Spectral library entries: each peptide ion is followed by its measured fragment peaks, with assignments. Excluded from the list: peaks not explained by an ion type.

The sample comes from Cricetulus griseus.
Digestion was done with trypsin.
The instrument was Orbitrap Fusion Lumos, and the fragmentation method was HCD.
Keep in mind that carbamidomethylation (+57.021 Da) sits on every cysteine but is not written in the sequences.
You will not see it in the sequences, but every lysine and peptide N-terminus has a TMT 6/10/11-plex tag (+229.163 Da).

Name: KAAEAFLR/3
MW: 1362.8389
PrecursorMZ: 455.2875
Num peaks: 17
120.081 314 F immonium
158.093 148 y1-NH3
175.119 626 y1
230.171 597 whole tag
271.177 126 y2-NH3
294.218 130 b1(2+)
329.737 115 b2(2+)
365.256 156 b3(2+)
429.776 999 b4(2+)
465.295 868 b5(2+)
506.310 249 y4
538.830 259 b6(2+)
635.352 98 y5
706.389 116 y6
777.426 273 y7
858.546 89 b4
929.583 96 b5
Posterior probability: 99%

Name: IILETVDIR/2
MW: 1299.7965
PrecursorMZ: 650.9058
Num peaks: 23
158.092 35 y1-NH3
175.119 215 y1
201.123 31 int(TV)
230.170 334 whole tag
271.177 73 y2-NH3
288.203 999 y2
315.260 141 a1
316.150 19 int(TVD)
343.255 256 b1
428.343 29 a2
456.338 198 b2
569.423 129 b3
603.346 48 y5
670.470 29 a4
698.465 188 b4
732.389 21 y6
781.502 47 b5-H2O
799.513 120 b5
845.473 58 y7
880.571 24 b6-H2O
898.581 23 b6
958.557 109 y8
1013.607 298 b7
Posterior probability: 99%